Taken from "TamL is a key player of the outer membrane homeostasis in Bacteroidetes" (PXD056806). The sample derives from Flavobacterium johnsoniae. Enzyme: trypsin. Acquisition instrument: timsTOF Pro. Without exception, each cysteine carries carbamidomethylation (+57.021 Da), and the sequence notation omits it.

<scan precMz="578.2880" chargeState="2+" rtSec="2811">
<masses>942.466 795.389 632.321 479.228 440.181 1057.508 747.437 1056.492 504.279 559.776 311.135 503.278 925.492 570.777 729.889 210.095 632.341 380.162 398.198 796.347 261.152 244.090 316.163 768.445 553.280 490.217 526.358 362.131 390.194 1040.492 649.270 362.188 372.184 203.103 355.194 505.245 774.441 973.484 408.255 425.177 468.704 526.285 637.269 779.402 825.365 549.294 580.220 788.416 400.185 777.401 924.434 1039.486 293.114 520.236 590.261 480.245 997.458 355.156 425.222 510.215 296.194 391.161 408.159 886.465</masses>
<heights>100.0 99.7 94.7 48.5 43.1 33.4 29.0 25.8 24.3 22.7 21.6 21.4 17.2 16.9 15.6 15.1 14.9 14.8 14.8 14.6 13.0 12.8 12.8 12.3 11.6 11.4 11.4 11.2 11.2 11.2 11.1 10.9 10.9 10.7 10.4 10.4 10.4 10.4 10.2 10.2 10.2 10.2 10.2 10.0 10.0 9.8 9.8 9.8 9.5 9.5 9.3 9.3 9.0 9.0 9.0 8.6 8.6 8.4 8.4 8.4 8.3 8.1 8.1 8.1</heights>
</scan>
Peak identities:
- 942.466: y7
- 795.389: y6
- 632.321: y5
- 440.181: internal FYE
- 1056.492: y8
- 503.278: y4
- 398.198: y6^2+
- 261.152: y2
- 390.194: y3
- 1040.492: y8-NH3 isotope
- 372.184: y3-H2O
- 425.177: internal NFY
- 924.434: y7-H2O
- 1039.486: y8-NH3
- 520.236: y8-NH3^2+
Putative IDs:
#1 VNFYEIENK [0.99]
Modifications: none
Molecular formula: C53H78N12O17
Calculated monoisotopic mass: 1154.5608 Da
Mass error: +0.6 ppm
Backbone bonds with an ion: 7 of 8
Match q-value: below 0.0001
Species: Flavobacterium johnsoniae
Stretches of unproven order: N8-K9